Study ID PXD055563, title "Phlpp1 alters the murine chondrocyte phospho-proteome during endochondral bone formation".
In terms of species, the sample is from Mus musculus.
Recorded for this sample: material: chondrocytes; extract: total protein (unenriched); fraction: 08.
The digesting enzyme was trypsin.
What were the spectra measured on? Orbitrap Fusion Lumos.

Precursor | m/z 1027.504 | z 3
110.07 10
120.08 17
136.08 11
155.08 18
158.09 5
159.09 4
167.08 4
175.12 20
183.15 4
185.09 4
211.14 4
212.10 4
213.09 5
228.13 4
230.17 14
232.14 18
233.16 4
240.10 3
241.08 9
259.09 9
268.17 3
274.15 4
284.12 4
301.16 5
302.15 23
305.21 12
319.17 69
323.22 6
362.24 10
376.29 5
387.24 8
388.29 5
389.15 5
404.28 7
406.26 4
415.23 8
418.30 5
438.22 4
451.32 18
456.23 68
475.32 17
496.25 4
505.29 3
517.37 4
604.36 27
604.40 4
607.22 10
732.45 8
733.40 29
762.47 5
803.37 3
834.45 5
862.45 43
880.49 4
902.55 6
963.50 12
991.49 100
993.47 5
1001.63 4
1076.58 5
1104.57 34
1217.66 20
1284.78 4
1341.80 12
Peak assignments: y1+ 175.12, y2+ 232.14, y3+ 319.17, y4+ 456.23, y5+ 607.22, b1+ 362.24, b2+ 475.32, b3+ 604.36, b4+ 733.40, b5+ 862.45, b6+ 991.49, b7+ 1104.57, b8+ 1217.66, y1-NH3+ 158.09, y3-H2O+ 301.16, y4-H2O+ 438.22, a5+ 834.45, a6+ 963.50, a7+ 1076.58, internal PG 155.08, internal LP-CO 183.15, internal LP 211.14, internal LN 228.13, internal EE-H2O 241.08, internal EE 259.09, internal LPG 268.17, internal PGF 302.15, internal LC(+57.02)D 389.15, internal LPGF 415.23, Imm-H 110.07, Imm-F 120.08, intact tag 305.21
Putative IDs:
1. (+304.21)-GIEEEEILPGFILC(+57.02)DLNNLC(+47.98)HSGR (highly likely, 90%)
Modifications: a TMTpro tag on the N-terminus, carbamidomethylation on C14 and trioxidation on C20
Calculated mass: 3079.4915 Da
Bond coverage: 13 of 23
Protein match: Eukaryotic peptide chain release factor GTP-binding subunit ERF3A (Gspt1, Q8R050)
Residues: 505-528
Measured neutral mass: 3079.490 Da
Residues whose order the peaks leave open: P9-L19